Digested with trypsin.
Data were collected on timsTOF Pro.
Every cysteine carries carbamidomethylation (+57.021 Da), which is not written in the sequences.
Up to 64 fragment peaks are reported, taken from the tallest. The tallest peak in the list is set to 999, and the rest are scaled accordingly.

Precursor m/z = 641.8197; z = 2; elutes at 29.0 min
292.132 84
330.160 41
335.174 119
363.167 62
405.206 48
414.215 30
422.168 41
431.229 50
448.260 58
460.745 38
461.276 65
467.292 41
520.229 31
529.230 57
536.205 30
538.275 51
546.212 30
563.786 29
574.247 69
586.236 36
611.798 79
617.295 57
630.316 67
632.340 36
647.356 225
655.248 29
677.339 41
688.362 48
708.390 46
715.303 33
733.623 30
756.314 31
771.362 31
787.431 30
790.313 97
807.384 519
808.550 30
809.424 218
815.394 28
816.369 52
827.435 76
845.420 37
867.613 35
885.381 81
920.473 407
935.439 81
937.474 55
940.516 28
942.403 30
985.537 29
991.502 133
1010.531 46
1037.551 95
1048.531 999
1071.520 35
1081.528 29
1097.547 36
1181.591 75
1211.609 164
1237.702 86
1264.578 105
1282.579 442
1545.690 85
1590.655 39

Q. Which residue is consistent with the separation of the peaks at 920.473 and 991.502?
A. The spacing of 71.029 matches alanine (A), whose residue mass is 71.037.

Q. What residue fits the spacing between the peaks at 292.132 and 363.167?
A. With a residue mass of 71.037, alanine (A) matches the gap of 71.035.

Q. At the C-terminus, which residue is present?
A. K = lysine.

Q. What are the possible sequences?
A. AYGALCWNLSK (confidence 99%)

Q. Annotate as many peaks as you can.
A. y_9 1048.531 | y_6 807.384 | y_7 920.473 | y_5 647.356 | y_10 1211.609 | y_8 991.502 | a_4 335.174 | b_3 292.132 | internal LCWN 574.247 | y_5-NH3 630.316 | y_4 461.276 | b_4 363.167 | y_7++ 460.745 | internal WNL 414.215

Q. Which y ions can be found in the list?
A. y4, y5, y6, y7, y8, y9 and y10.

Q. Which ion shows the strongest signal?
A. The identity of the m/z 1048.531 peak is y_9: the last 9 residues (GALCWNLSK), charge 1+.